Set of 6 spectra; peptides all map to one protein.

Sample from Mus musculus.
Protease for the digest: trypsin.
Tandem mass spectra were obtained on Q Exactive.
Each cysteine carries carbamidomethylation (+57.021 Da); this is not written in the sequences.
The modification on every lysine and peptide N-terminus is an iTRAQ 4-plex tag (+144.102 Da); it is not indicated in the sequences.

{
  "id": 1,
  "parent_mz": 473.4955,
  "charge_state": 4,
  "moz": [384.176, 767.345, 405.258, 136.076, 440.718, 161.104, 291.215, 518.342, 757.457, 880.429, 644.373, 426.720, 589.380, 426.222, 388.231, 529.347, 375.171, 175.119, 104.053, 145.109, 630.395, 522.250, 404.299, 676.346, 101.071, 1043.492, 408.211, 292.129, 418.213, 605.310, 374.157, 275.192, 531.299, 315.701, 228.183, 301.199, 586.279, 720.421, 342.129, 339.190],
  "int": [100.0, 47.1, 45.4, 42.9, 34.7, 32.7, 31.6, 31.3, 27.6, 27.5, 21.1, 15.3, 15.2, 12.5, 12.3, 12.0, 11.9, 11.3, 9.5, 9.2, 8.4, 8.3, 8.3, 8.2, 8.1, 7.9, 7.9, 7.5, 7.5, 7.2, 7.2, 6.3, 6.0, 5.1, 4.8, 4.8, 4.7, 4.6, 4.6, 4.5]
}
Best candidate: GHSPEDIYQMALNK
How sure: near certain
Annotation: y1 291.215; y2 405.258; y3 518.342; y4 589.380; y5 720.421; b2 339.190; b3 426.222; b6 767.345; b6++ 384.176; b7 880.429; b7++ 440.718; b8 1043.492; b8++ 522.250; b9++ 586.279; y2-NH3 388.231; b3-H2O 408.211; b6-H2O++ 375.171; internal YQ 292.129; internal PED 342.129; imm Q 101.071; imm M 104.053; imm Y 136.076; intact tag 145.109

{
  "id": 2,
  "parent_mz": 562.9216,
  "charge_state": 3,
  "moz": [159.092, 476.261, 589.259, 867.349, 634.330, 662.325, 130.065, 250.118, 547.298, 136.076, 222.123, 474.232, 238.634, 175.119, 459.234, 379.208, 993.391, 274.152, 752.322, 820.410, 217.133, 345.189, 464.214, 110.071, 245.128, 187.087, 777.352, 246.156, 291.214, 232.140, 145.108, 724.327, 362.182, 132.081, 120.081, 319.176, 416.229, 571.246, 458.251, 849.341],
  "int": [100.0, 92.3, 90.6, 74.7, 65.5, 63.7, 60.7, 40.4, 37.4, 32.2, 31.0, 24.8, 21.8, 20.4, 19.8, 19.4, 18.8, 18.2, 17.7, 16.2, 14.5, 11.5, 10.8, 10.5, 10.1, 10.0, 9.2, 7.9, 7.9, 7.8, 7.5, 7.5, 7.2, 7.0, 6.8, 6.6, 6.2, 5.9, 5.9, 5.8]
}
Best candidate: EAEDYDWSAPFGR
How sure: near certain
Annotation: y1 175.119; y2 232.140; y3 379.208; y4 476.261; y4++ 238.634; y5 547.298; y6 634.330; y7 820.410; b1 274.152; b2 345.189; b3 474.232; b4 589.259; b5 752.322; b6 867.349; y3-NH3 362.182; y4-H2O 458.251; y4-NH3 459.234; b4-H2O 571.246; b6-H2O 849.341; a1 246.156; a5 724.327; internal PF-CO 217.133; internal PF 245.128; imm F 120.081; imm Y 136.076; imm W 159.092; intact tag 145.108

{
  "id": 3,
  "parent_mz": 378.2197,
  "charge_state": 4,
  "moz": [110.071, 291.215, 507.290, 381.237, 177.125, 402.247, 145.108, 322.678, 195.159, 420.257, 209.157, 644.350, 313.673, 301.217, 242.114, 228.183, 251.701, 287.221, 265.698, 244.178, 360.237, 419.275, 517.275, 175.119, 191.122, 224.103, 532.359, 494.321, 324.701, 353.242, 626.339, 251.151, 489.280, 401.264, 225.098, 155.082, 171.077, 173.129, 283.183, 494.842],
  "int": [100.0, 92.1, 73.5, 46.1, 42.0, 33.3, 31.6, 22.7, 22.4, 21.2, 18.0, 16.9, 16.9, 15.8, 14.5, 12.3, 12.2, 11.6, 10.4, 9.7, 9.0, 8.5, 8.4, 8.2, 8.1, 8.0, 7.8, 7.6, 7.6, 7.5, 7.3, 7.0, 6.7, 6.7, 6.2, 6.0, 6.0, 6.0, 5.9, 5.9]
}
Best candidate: VHIATSLHSEK
How sure: near certain
Annotation: y1 291.215; y2 420.257; y3 507.290; y4 644.350; y4++ 322.678; b1 244.178; b2 381.237; b2++ 191.122; b3 494.321; b4++ 283.183; y2-H2O 402.247; y3-H2O 489.280; y4-H2O 626.339; y4-H2O++ 313.673; b5-H2O++ 324.701; a2 353.242; internal HS 225.098; internal HI 251.151; imm H 110.071; intact tag 145.108

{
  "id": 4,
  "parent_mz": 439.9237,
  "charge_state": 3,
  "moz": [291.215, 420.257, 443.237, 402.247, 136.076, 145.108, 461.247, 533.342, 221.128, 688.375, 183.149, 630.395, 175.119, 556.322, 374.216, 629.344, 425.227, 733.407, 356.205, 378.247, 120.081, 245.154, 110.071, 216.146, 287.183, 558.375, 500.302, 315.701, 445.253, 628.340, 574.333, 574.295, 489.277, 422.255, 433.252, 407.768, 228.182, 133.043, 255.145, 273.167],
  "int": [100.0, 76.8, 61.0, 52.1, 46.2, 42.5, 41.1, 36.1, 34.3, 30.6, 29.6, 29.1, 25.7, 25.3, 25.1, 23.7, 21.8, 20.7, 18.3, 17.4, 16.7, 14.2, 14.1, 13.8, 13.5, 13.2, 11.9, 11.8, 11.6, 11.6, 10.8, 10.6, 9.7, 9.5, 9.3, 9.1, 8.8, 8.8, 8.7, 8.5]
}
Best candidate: AASSLNPIEK
How sure: near certain
Annotation: y1 291.215; y2 420.257; y3 533.342; y4 630.395; y4++ 315.701; b1 216.146; b2 287.183; b3 374.216; b4 461.247; b5 574.333; b6 688.375; y2-H2O 402.247; b3-H2O 356.205; b4-H2O 443.237; b5-H2O 556.322; a4 433.252; intact tag 145.108

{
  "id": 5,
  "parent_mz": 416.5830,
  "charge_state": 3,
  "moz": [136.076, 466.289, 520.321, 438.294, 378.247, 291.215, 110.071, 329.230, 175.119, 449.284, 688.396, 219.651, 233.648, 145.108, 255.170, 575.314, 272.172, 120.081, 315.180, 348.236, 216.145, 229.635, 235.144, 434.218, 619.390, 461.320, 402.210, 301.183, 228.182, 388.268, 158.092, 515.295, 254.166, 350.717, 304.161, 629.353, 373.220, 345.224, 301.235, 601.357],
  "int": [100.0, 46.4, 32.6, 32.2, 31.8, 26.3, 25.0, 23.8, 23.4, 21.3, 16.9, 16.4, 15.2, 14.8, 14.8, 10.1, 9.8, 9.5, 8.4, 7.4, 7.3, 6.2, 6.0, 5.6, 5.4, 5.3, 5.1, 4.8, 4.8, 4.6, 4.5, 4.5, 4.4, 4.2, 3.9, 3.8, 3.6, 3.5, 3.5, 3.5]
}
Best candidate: ALHYVAASK
How sure: near certain
Annotation: y1 291.215; y2 378.247; y3 449.284; y4 520.321; y5 619.390; b1 216.145; b2 329.230; b3 466.289; b3++ 233.648; b4 629.353; b4++ 315.180; a2 301.235; a3 438.294; a4 601.357; imm H 110.071; imm Y 136.076; intact tag 145.108

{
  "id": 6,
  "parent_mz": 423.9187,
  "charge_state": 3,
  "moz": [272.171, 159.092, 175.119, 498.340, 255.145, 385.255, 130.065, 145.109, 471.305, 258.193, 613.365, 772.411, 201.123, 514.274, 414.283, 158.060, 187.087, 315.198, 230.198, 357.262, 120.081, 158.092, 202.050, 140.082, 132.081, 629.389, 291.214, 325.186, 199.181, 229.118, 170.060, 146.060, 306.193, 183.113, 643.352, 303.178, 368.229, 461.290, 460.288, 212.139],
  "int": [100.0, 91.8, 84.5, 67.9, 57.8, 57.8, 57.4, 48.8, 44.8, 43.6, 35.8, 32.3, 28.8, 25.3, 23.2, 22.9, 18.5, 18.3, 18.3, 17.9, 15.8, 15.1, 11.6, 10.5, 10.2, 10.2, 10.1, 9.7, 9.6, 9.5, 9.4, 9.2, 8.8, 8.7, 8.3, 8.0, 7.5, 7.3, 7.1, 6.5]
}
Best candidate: IVGGWDLLPR
How sure: near certain
Annotation: y1 175.119; y2 272.171; y3 385.255; y4 498.340; y5 613.365; b1 258.193; b2 357.262; b3 414.283; b4 471.305; b6 772.411; y1-NH3 158.092; y2-NH3 255.145; y3-NH3 368.229; a1 230.198; internal DL-CO 201.123; internal DL 229.118; imm W 159.092; intact tag 145.109

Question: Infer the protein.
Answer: L-amino-acid oxidase (Il4i1, O09046).

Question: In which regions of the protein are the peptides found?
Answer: AASSLNPIEK (25-34), GHSPEDIYQMALNK (175-188), IVGGWDLLPR (261-270), VHIATSLHSEK (298-308), ALHYVAASK (343-351), EAEDYDWSAPFGR (461-473).

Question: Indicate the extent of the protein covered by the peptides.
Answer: They account for 67 of the protein's 630 residues (11%).